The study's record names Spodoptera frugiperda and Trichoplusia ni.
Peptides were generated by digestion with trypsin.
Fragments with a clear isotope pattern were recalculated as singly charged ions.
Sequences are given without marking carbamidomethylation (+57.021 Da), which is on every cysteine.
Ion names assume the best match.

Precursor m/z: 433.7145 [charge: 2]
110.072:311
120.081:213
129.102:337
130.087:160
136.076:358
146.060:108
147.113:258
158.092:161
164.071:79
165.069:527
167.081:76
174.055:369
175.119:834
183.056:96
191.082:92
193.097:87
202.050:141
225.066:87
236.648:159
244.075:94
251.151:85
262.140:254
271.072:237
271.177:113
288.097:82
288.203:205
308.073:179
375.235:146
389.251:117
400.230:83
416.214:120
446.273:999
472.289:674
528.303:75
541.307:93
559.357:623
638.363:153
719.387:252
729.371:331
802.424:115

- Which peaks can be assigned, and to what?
  - y1 +R, 175.119
- y2 +L, 288.203
- y3 +T, 389.251
- y4 +G, 446.273
- y5 +L, 559.357
- y6 +C, 719.387
- b2 +M(ox)C, 308.073
- y1-NH3, 158.092
- y2-NH3, 271.177
- b2-CH4SO, 244.075

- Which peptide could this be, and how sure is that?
  * M(ox)CLGTLR, 99%

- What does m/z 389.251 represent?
  m/z 389.251 is due to y3, that is, the last 3 residues (TLR), charge 1+.

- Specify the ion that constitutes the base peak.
  m/z 446.273 represents y4, namely the last 4 residues (GTLR), charge 1+.

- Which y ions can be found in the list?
  y1, y2, y3, y4, y5 and y6.

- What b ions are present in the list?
  b2.